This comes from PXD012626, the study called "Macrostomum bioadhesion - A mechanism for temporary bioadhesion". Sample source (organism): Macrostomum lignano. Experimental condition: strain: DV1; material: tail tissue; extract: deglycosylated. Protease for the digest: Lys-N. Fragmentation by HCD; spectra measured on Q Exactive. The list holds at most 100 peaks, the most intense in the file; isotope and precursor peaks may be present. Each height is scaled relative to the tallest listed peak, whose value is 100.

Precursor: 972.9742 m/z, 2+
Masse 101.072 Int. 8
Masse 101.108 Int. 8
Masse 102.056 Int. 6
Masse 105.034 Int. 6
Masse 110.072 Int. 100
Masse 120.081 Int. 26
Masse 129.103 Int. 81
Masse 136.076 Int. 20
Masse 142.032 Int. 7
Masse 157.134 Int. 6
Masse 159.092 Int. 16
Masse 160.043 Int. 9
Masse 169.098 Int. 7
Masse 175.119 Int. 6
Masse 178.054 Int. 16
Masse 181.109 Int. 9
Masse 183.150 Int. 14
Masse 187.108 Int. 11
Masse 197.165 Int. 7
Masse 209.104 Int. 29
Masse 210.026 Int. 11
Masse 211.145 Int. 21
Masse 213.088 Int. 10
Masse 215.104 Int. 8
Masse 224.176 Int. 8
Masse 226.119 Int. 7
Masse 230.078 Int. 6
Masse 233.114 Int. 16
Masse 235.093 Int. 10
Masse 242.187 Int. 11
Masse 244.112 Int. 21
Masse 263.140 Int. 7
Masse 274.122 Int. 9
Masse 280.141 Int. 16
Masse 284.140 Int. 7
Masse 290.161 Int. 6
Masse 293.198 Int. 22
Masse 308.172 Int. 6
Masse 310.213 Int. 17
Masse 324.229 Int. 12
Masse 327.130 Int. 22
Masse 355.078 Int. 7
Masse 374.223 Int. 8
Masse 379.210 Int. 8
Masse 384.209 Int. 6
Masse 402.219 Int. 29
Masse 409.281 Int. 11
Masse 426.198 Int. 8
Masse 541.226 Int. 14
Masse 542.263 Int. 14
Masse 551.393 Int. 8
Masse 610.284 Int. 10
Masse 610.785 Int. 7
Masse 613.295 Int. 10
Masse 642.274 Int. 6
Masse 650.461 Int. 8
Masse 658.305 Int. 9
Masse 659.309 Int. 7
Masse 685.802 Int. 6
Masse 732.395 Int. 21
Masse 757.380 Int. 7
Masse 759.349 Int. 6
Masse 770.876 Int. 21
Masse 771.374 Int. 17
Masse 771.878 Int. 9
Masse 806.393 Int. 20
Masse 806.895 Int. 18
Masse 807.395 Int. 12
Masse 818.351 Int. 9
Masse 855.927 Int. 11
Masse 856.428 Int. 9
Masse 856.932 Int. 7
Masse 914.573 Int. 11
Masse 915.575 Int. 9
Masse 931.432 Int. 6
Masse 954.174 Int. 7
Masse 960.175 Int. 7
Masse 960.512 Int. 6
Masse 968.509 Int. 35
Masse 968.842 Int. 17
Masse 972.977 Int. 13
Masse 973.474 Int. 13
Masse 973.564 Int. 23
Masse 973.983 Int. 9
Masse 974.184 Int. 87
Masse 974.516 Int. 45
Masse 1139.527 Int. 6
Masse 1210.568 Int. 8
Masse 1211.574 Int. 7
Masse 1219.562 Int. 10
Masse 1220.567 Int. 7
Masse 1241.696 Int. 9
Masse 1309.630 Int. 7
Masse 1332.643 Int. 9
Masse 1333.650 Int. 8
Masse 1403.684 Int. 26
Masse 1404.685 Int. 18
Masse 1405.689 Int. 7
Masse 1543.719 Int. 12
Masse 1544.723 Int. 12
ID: KLC[Carbamidomethyl]PGGGAFEMAIAHAVSE
ID confidence: probable
Not ruled out: none in contention
Monoisotopic mass: 1943.9234 Da
Matched intensity: 39%
Bond coverage: 8 of 18
Precursor neutral mass: 1943.934 Da
Order not shown by the fragments: K1-L2, P4-A12, S18-E19
Peak labels: 101.108 a1, 102.056 imm(E), 110.072 imm(H), 120.081 imm(F), 224.176 b2-H2O, 235.093 y2, 242.187 b2, 280.141 AHA internal, 308.172 HAV internal, 374.223 a3, 379.210 AHAV internal, 384.209 b3-H2O, 402.219 b3, 542.263 y5, 610.284 b12++, 610.785 b12++ isotope, 613.295 y6, 770.876 b15++, 771.374 b15++ isotope, 771.878 b15++ 2nd isotope, 806.393 b16++, 806.895 b16++ isotope, 807.395 b16++ 2nd isotope, 855.927 b17++, 856.428 b17++ isotope, 856.932 b17++ 2nd isotope, 972.977 precursor++, 973.474 precursor++ isotope, 973.983 precursor++ 2nd isotope, 1219.562 b12, 1220.567 b12 isotope, 1332.643 b13, 1333.650 b13 isotope, 1403.684 b14, 1404.685 b14 isotope, 1405.689 b14 2nd isotope, 1543.719 y16, 1544.723 y16 isotope